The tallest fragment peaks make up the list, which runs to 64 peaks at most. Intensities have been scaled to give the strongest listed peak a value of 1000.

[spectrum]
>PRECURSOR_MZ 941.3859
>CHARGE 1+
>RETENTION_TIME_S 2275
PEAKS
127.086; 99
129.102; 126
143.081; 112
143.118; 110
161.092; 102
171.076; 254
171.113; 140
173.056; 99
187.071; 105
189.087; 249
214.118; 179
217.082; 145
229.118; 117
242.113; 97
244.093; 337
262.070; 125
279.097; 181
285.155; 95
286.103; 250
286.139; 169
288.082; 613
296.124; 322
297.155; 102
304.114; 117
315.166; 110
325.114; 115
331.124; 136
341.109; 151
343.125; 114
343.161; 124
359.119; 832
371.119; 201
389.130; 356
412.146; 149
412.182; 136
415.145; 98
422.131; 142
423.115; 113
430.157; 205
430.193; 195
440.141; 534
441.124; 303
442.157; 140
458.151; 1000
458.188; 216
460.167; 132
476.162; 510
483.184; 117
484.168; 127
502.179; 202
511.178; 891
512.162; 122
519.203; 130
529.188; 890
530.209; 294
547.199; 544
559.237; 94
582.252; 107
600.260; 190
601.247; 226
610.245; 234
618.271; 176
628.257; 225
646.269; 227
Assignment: STDGDAVNY
Match probability: 0.99
Monoisotopic mass: 940.3774 Da; Precursor mass error: +1.3 ppm; Matched intensity: 47%; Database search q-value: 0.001; Taxon: Homo sapiens; Order not fixed by the main ion series: S1-T2, G4-D5, N8-Y9
Fragment ions: b5-H2O+ = 458.151; b6-H2O+ = 529.188; internal DGDA = 359.119; internal DGD = 288.082; b6+ = 547.199; b5+ = 476.162; internal TDGD = 389.130; internal GDA = 244.093; y2+ = 296.124; b2+ = 189.087; b7+ = 646.269; b7-H2O+ = 628.257; a7+ = 618.271; internal DAV = 286.139; a6+ = 519.203; internal GDAV = 343.161; b3+ = 304.114; b4-H2O+ = 343.125; a2+ = 161.092; internal AVN = 285.155

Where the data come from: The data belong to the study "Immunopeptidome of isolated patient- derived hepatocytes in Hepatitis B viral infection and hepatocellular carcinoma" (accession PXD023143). The specimen is from Homo sapiens. Sample conditions: extract: HLA-I bound peptides (immunoprecipitation). These are peptides measured without any protease digest. Fragment spectra were generated by HCD and measured on Orbitrap Fusion Lumos.